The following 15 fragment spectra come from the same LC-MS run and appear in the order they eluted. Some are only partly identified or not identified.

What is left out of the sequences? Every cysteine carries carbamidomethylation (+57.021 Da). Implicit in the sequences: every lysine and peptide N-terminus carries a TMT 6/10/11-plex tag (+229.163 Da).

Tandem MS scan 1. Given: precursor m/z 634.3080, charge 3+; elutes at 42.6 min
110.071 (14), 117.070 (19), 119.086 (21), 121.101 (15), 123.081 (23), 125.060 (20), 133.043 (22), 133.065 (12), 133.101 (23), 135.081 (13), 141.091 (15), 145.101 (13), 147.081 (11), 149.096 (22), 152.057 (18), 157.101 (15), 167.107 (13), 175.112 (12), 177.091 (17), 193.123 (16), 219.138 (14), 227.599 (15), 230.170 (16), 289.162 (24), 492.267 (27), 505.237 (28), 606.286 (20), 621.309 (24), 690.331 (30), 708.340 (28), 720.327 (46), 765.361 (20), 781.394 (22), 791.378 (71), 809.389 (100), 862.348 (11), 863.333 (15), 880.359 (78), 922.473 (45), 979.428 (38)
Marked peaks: 289.162: y3 +GGR; 505.237: y5 +SE; 606.286: y6 +T; 720.327: y7 +N; 880.359: y8 +C; 979.428: y9 +V; 492.267: b2 +FD; 621.309: b3 +E; 708.340: b4 +S; 809.389: b5 +T; 922.473: b6 +I; 862.348: y8-H2O; 863.333: y8-NH3; 690.331: b4-H2O; 791.378: b5-H2O; 781.394: a5; 133.043: C(cam) immonium; 230.170: cleaved tag
Peptide call: FDESTIVCNTSEGGR (99%)
Mods: only the fixed ones
Chemical formula: C75[13C]4H126N21[15N]O30S
Mass error: +9.8 ppm
Protein match: Galectin-2 (Lgals2, Q9CQW5)
Protein's organism: Mus musculus

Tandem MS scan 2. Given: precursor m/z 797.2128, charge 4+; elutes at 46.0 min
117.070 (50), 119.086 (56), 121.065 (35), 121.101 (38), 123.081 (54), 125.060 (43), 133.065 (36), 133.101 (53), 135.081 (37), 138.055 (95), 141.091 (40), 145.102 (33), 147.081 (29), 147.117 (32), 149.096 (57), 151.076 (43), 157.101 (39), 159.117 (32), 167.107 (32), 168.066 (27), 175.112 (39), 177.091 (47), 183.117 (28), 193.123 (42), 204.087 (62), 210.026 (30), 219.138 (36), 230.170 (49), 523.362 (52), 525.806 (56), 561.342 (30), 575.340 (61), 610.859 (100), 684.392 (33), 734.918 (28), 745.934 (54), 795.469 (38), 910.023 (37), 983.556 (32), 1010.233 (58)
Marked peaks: 523.362: y6++; 745.934: y10++; 795.469: y11++ +V; 910.023: y13++ +TQ; 983.556: y14++ +F; 525.806: b5++; 575.340: b6++ +V; 610.859: b7++ +A; 684.392: b8++ +F; 734.918: b9++ +T; 230.170: cleaved tag
Peptide call: KTCTTVAFTQVNSEDKGALAK (90%)
Mods: only the fixed ones
Chemical formula: C128[13C]16H241N31[15N]4O42S
Mass error: +8.9 ppm
Protein match: Large ribosomal subunit protein eL8 (Rpl7a, P12970)
Protein's organism: Mus musculus

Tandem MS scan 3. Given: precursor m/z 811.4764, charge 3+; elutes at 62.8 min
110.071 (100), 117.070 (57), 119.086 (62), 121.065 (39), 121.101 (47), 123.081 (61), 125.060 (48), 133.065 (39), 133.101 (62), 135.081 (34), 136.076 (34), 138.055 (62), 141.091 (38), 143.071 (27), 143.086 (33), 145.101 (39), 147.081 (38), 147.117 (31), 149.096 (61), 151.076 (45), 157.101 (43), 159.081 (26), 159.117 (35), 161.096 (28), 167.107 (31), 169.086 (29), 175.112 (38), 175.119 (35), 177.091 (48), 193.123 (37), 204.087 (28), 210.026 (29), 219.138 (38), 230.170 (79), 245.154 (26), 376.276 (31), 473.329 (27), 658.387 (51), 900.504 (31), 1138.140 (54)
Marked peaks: 175.119: y1 +R; 658.387: y6; 230.170: cleaved tag
Peptide call: FAANINKESIIDVEGVVR (60%); else DKDTLSIHYLM[Oxidation]LPRVR isolated at M+1 (5%)

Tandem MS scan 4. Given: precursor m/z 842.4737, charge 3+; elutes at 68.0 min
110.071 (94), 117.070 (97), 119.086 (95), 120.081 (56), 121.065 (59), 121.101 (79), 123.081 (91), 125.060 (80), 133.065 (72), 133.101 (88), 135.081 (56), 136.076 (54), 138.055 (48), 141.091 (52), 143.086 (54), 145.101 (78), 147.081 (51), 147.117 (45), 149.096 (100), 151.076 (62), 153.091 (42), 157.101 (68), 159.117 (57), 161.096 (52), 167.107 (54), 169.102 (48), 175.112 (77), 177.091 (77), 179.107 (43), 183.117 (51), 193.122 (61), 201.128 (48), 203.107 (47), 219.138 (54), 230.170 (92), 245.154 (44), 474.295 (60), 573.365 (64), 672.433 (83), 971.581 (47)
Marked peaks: 474.295: b2 +MI; 573.365: b3 +V; 672.433: b4 +V; 971.581: b7 +LGE; 136.076: Y immonium; 230.170: cleaved tag
Peptide call: MIVVLGEIGGTEEYKICR (60%)

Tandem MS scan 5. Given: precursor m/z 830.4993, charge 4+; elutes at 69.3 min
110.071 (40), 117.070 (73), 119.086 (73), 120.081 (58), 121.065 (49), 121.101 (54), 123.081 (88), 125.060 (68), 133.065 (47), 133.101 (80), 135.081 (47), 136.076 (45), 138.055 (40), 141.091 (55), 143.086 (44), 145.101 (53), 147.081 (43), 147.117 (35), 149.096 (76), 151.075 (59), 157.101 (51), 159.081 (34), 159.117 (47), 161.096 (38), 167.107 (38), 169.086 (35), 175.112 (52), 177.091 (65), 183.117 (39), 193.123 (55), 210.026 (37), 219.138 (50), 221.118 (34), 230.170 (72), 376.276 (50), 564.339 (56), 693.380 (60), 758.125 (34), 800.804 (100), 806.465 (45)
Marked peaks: 376.276: y1 +K; 564.339: y3 +GM; 693.380: y4 +E; 806.465: y5 +I; 800.804: b16+++; 230.170: cleaved tag
Peptide call: GVITVKDGKTLNDELEIIEGMK (60%)

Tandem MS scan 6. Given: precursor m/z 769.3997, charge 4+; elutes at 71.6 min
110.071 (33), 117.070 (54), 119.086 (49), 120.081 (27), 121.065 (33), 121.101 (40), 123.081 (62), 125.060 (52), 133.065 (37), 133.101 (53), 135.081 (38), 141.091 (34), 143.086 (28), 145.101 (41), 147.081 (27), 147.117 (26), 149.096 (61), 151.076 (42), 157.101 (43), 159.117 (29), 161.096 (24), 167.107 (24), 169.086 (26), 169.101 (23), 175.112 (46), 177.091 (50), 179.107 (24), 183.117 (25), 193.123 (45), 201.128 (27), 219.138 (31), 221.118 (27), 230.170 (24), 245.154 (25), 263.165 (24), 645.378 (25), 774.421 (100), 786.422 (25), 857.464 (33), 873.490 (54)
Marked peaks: 786.422: y6; 857.464: y7 +A; 645.378: b4; 774.421: b5 +E; 873.490: b6 +V; 110.071: H immonium; 120.081: F immonium; 230.170: cleaved tag
Peptide call: SINTEVVACSVDSQFTHLAWINTPR (60%)

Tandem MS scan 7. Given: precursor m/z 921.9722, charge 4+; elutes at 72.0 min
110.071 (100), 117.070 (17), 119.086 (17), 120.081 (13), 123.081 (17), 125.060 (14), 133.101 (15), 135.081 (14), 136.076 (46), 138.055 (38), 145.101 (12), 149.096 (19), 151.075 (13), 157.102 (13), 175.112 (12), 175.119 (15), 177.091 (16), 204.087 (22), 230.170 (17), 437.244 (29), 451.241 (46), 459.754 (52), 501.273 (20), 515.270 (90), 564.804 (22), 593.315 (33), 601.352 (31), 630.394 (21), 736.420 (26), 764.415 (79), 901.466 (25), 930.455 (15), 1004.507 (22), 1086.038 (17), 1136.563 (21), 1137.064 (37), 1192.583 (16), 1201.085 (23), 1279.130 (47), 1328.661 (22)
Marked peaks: 175.119: y1 +R; 630.394: y6; 1004.507: y18++; 1086.038: y19++ +Y; 1136.563: y20++ +T; 1201.085: y21++ +E; 1279.130: y23++ +GV; 1328.661: y24++ +V; 601.352: b4; 764.415: b5 +Y; 901.466: b6 +H; 451.241: b6++; 515.270: b7++ +Q; 564.804: b8++ +V; 593.315: b9++ +G; 736.420: a5; 110.071: H immonium; 120.081: F immonium; 136.076: Y immonium; 230.170: cleaved tag; 1137.064: y20++ 13C
Peptide call: SQVGYHQVGVETYGGGIWSTWFDRDLTLAGR (90%)
Mods: only the fixed ones
Chemical formula: C164[13C]4H247N44[15N]O49
Mass error: +7.4 ppm

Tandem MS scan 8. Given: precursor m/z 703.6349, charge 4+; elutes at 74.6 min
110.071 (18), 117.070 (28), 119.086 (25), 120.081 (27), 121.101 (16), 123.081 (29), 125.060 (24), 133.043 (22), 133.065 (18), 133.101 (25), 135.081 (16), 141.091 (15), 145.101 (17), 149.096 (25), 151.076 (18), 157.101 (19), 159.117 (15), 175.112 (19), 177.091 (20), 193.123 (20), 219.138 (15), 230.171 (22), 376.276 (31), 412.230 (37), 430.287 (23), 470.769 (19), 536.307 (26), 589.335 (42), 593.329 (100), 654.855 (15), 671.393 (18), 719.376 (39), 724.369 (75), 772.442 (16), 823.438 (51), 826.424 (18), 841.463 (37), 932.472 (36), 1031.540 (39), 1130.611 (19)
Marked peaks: 376.276: y1 +K; 536.307: y2 +C; 593.329: y3 +G; 724.369: y4 +M; 823.438: y5 +V; 430.287: b2 +VT; 671.393: b5 +PGS; 772.442: b6 +T; 932.472: b7 +C; 1031.540: b8 +V; 1130.611: b9 +V; 120.081: F immonium; 133.043: C(cam) immonium; 230.171: cleaved tag
Peptide call: VTPGSTCVVFGLGGVGSAIVMGCK (90%)
Mods: only the fixed ones
Chemical formula: C117[13C]8H209N29[15N]2O35S3
Mass error: +7.3 ppm
Protein match: Alcohol dehydrogenase 6A (class V) (Adh6a, E9Q5Z6)
Protein's organism: Mus musculus

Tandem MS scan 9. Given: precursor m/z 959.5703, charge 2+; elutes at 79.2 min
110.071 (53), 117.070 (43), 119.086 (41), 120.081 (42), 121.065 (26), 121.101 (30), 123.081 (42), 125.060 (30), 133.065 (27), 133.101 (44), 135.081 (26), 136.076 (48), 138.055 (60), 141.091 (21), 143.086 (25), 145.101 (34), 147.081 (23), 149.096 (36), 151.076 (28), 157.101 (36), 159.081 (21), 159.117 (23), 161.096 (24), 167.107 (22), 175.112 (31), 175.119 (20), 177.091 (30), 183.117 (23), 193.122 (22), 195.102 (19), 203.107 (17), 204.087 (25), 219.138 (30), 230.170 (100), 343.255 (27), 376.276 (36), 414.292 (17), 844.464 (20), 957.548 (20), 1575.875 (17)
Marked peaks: 175.119: y1 +R; 1575.875: y14; 343.255: b1 +L; 414.292: b2 +A; 844.464: b6; 957.548: b7 +I; 136.076: Y immonium; 230.170: cleaved tag
Peptide call: LAATEEIVIVAIQYR (90%)
Mods: only the fixed ones
Chemical formula: C85[13C]4H149N20[15N]O25
Mass error: +6.4 ppm
Protein match: Pyrethroid hydrolase Ces2a (Ces2a, Q8QZR3)
Protein's organism: Mus musculus

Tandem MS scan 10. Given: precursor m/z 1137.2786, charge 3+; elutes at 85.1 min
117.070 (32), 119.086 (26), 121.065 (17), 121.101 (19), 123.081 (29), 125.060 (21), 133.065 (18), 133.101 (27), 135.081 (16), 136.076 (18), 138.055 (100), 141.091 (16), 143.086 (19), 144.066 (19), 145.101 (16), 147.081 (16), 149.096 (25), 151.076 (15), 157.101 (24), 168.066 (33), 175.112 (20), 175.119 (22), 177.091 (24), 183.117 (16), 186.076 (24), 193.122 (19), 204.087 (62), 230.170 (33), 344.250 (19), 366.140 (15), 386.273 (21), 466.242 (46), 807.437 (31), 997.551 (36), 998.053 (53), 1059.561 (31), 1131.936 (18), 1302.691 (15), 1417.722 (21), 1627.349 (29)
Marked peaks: 175.119: y1 +R; 466.242: y3 +QY; 807.437: y6 +ILD; 386.273: b1 +R; 1059.561: b7; 997.551: b13++; 136.076: Y immonium; 230.170: cleaved tag; 998.053: b13++ 13C
Peptide call: RPWFAGDKVTYVDFLAYDILDQYR (90%)
Mods: only the fixed ones
Chemical formula: C156[13C]8H239N35[15N]2O42
Mass error: +6.7 ppm

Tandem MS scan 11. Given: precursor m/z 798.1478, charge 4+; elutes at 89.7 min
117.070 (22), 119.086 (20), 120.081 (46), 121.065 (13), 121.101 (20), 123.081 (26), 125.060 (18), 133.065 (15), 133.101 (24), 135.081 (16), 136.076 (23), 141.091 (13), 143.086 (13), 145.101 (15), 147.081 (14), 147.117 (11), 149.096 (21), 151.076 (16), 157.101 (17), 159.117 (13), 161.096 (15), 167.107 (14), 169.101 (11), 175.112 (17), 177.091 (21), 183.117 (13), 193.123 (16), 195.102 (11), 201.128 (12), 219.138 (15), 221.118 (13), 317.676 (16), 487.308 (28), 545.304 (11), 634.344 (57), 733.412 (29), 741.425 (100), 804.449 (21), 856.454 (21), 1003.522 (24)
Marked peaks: 545.304: y4; 741.425: y6 +PV; 856.454: y7 +D; 1003.522: y8 +F; 487.308: b3 +TVG; 634.344: b4 +M[Oxidation]; 733.412: b5 +V; 804.449: b6 +A; 120.081: F immonium; 136.076: Y immonium
Peptide call: TVGM[Oxidation]VAGDEETYEVFAELFDPVIQER (90%)
Mods: oxidation on M4
Chemical formula: C139[13C]4H218N31[15N]O48S
Mass error: +6.1 ppm
Protein match: Creatine kinase U-type, mitochondrial (Ckmt1, P30275)
Protein's organism: Mus musculus

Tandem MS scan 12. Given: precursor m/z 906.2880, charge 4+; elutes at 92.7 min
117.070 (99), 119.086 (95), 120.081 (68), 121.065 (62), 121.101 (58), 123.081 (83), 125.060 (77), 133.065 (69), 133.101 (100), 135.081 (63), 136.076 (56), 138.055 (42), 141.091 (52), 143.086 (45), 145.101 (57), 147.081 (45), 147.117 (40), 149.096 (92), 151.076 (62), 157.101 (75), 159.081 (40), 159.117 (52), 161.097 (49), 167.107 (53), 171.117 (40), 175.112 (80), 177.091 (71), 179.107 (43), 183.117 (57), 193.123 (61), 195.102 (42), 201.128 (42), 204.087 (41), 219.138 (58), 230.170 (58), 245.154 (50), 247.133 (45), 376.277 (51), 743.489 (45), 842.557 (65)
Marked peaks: 743.489: b5; 842.557: b6 +V; 230.170: cleaved tag
Peptide call: SILLSVPLLVVDNKQEIAEAQQLITICR (60%); else AALVAGMYPNLVHVDRENVILTGPKEK (10%)

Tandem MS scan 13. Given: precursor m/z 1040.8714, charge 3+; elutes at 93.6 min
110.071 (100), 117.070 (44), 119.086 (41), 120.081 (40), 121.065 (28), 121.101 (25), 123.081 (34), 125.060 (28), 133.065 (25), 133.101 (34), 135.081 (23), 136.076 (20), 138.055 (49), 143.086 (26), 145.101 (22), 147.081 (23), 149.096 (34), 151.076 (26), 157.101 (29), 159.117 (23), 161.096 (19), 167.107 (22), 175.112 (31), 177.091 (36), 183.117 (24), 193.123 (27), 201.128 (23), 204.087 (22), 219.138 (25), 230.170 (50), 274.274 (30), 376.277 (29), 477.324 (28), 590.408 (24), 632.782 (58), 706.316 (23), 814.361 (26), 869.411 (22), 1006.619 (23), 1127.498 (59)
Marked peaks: 376.277: y1 +K; 477.324: y2 +T; 590.408: y3 +L; 1006.619: y7; 869.411: b5; 1127.498: b7 +EE; 632.782: b8++ +H; 706.316: b9++ +F; 814.361: b11-H2O++; 110.071: H immonium; 120.081: F immonium; 136.076: Y immonium; 230.170: cleaved tag
Peptide call: VMYMDEEHFFSVEQITAMLLTK (90%)
Mods: only the fixed ones
Chemical formula: C136[13C]8H224N28[15N]2O40S3
Mass error: +4.4 ppm
Protein match: Heat shock protein 105 kDa (Hsph1, Q61699)
Protein's organism: Mus musculus

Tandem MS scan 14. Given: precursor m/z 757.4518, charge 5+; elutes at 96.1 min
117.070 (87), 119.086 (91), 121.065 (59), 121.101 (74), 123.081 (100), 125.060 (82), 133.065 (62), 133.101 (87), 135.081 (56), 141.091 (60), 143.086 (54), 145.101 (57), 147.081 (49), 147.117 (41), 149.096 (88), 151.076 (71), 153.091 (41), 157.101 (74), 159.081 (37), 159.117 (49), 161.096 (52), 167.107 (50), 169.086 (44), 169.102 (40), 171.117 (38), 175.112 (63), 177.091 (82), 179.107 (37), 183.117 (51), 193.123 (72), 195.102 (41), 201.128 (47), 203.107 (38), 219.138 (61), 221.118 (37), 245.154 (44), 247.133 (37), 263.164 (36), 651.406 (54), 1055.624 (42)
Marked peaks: 1055.624: y7; 651.406: b4
Peptide call: LPPNVVAIPDVVQAATGADILVFVVPHQFIGK (60%)

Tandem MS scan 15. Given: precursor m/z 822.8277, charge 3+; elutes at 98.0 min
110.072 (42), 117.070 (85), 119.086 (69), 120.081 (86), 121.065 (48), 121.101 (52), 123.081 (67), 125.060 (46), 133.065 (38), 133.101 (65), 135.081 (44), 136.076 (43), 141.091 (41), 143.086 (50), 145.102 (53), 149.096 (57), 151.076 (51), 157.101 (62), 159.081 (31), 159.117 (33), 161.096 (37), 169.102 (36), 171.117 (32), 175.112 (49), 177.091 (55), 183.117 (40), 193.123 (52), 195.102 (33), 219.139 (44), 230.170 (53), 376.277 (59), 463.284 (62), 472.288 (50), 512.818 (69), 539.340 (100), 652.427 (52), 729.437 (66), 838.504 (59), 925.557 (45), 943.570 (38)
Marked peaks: 376.277: y1 +K; 539.340: y2 +Y; 652.427: y3 +L; 838.504: y4 +W; 729.437: b5; 943.570: b7 +IT; 925.557: b7-H2O; 136.076: Y immonium; 230.170: cleaved tag
Peptide call: VTLADITVVCTLLWLYK (90%)
Mods: only the fixed ones
Chemical formula: C111[13C]8H194N22[15N]2O29S
Mass error: +9.7 ppm
Protein match: Elongation factor 1-gamma (Eef1g, Q9D8N0)
Protein's organism: Mus musculus

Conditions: The sample was sourced from Mus musculus. This study builds a tissue-resolved N-glycoproteome and proteome atlas of adult male and female C57BL/6N mice across 19 tissues to find sex-linked glycosylation differences. For each tissue, digests from five male and five female mice plus a pooled reference were TMT11plex-labelled, then analysed as HILIC-enriched glycopeptide and unenriched peptide fractions. RIPA lysis, acetone precipitation, reduction/alkylation, trypsin digestion, TMT11plex labelling per tissue (5 male, 5 female, pooled reference), ZIC-HILIC glycopeptide enrichment; nanoLC on Aurora column, Orbitrap Exploris 240, positive DDA, stepped HCD for glycopeptides. Experimental condition: strain: C57BL/6N; material: small intestine; extract: glycopeptide enriched (ZIC-HILIC); sex: 5 male and 5 female mice plus pooled reference in one TMT set. The protease here was trypsin. Note that the data were acquired on Orbitrap Exploris 240 with HCD fragmentation.